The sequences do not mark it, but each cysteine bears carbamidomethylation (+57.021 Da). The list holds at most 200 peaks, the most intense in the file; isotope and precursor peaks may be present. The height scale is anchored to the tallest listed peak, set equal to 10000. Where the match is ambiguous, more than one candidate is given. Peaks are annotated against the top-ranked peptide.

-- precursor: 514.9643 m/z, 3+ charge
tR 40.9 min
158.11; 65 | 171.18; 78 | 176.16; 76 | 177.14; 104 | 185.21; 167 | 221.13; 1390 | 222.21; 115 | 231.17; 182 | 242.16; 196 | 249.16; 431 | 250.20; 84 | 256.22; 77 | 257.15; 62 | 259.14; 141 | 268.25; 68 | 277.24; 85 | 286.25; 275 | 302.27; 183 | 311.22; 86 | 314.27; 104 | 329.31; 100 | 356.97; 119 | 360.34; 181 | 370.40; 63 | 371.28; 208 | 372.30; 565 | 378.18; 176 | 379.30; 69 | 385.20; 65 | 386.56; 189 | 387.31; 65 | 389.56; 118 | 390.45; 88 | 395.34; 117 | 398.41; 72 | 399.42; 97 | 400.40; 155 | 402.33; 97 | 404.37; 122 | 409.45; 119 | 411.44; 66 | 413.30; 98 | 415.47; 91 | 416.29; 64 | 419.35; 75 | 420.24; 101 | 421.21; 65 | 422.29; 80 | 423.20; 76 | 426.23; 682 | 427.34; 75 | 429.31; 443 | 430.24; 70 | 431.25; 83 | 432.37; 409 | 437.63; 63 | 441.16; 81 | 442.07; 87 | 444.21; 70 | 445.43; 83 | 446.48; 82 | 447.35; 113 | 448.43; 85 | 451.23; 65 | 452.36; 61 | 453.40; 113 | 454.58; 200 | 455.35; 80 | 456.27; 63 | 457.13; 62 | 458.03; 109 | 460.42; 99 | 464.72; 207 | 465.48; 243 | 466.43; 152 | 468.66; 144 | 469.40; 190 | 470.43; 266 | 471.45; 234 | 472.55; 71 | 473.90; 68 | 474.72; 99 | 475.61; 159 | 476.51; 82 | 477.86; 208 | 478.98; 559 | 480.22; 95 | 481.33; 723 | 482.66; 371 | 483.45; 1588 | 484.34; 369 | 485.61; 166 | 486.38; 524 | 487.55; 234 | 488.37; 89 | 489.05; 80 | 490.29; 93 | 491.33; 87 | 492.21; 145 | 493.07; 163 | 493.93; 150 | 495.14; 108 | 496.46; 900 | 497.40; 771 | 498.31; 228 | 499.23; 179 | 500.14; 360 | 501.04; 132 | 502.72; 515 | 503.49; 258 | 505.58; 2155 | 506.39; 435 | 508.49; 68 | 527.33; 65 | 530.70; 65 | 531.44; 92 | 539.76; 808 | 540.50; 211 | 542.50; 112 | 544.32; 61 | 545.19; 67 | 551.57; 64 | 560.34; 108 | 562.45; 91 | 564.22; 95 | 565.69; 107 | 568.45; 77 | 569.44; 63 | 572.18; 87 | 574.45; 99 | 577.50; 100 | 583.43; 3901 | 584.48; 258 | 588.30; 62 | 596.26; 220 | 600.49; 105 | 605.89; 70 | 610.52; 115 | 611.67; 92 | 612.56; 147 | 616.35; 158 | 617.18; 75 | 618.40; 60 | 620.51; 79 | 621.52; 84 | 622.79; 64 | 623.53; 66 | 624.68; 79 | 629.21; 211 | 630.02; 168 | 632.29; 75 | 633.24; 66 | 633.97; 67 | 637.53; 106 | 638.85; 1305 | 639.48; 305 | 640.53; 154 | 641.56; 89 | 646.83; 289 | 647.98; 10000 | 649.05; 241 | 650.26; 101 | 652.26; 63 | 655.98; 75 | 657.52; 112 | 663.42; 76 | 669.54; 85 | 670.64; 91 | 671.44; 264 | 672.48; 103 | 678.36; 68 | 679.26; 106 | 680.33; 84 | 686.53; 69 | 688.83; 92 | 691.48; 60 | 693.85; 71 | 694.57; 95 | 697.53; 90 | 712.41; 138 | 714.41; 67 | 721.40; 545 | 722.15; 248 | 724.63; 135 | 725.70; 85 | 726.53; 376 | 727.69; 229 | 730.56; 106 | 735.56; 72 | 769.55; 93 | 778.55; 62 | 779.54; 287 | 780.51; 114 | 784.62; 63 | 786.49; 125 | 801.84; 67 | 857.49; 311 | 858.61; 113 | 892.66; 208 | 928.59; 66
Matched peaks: y_8^2 at 483.45 | y_10^2 +SI at 583.43 | y_11^2 +E at 647.98 | y_12^2 +F at 721.40 | b_2 +TF at 249.16 | y_11-18^2 at 638.85 | a_2 at 221.13 | b_10^2 or y_9^2 at 539.76
Leading candidate: TFESIGK[Label:13C(6)15N(2)]PLPNR[Label:13C(6)15N(4)]R[Label:13C(6)15N(4)] (prob. 99%)
Chemical formula: C49[13C]18H111N11[15N]10O19; Bond coverage: 4 of 12; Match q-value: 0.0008; Observed mass: 1541.871 Da

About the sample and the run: The sample was sourced from Staphylococcus aureus subsp. aureus str. Newman. Proteins were subjected to digestion with trypsin. Dissociation method: CID. Low-resolution MS/MS; allow 0.5 m/z on fragment masses.